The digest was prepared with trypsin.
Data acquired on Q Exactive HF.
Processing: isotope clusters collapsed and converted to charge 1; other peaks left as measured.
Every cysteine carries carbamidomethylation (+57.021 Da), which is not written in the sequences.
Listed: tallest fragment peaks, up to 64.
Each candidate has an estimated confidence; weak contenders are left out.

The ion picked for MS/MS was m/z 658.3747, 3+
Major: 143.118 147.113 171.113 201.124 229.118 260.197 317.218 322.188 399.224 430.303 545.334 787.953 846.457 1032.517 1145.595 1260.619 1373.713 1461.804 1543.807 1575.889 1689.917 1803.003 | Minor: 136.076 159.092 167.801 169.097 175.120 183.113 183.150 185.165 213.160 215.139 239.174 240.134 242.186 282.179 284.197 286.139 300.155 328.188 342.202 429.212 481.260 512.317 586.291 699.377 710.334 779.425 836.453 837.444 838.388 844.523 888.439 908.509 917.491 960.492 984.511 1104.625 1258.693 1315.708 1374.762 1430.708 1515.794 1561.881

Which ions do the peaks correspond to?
{"y1 +K": 147.11, "y2 +L": 260.20, "y3 +G": 317.22, "y4 +L": 430.30, "y5 +D": 545.33, "y8 +SVI": 844.52, "y10 +PY": 1104.63, "y12 +NR": 1374.76, "y13 +S": 1461.80, "y14++ +L": 787.95, "y15 +D": 1689.92, "y16 +I": 1803.00, "b2 +AV": 171.11, "b3 +I": 284.20, "b4 +D": 399.22, "b12": 1315.71, "b14 +ID": 1543.81, "y2-H2O": 242.19, "y14-NH3++": 779.43, "y15-H2O++": 836.45, "a2": 143.12, "internal LS-H2O": 183.11, "internal VI-CO": 185.17, "internal LS": 201.12, "internal VI": 213.16, "internal ID": 229.12, "internal DLG": 286.14, "internal VID": 328.19, "internal IDL": 342.20, "imm(Y)": 136.08}

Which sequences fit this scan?
  AVIDLSNRPYSVIDLGLK, very high, 99%

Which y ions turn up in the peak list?
y1, y2, y3, y4, y5, y8, y10, y12, y13, y14, y15 and y16.